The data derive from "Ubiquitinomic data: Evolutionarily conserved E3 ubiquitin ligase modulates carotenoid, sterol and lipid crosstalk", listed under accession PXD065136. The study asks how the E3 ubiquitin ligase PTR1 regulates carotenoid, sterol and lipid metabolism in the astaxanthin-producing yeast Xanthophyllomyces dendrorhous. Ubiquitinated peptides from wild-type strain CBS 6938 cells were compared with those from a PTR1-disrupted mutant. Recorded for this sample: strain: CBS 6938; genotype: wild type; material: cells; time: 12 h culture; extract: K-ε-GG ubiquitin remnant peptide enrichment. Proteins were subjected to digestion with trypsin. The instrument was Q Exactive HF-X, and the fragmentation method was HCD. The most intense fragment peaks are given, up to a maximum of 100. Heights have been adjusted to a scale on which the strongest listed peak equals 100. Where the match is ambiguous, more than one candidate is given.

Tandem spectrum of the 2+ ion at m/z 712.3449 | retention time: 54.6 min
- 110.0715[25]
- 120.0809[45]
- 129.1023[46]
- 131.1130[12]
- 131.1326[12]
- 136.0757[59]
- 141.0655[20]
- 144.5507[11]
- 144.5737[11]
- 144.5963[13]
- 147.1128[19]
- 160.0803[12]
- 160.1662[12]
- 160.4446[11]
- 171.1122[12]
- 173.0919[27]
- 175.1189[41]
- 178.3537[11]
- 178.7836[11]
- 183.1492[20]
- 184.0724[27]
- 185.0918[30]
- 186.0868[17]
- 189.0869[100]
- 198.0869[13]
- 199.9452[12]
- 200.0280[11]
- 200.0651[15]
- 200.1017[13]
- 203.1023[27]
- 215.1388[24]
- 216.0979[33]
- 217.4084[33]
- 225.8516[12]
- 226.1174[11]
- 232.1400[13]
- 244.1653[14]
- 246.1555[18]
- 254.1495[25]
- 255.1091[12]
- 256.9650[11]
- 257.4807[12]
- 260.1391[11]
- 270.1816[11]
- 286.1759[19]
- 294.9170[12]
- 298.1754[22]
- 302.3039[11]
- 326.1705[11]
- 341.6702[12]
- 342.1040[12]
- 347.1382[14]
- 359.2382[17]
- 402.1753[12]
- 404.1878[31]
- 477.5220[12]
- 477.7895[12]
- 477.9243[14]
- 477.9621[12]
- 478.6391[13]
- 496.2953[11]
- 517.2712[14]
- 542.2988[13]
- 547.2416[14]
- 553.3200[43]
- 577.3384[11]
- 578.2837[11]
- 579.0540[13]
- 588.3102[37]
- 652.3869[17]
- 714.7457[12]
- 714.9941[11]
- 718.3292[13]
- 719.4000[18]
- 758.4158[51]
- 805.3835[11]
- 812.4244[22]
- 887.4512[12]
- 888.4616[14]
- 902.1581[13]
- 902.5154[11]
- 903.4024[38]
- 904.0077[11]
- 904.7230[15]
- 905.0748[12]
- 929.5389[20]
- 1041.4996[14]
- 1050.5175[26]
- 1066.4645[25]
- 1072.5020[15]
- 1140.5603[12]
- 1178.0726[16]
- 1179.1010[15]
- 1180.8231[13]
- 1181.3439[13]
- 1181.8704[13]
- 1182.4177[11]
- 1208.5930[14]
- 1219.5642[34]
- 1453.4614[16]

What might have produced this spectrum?
1. TNGTYEGIAIGGDR, 0.99

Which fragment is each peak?
Imm-Y = 136.0757; y1+ = 175.1189; b2-H2O+ = 198.0869; b2+ = 216.0979; b3-H2O+ = 255.1091; y4+ = 404.1878; y5+ = 517.2712; y6+ = 588.3102; y8+ = 758.4158; y9+ = 887.4512; y10+ = 1050.5175; y12+ = 1208.5930

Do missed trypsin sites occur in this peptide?
No missed cleavages.

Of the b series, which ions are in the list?
b2.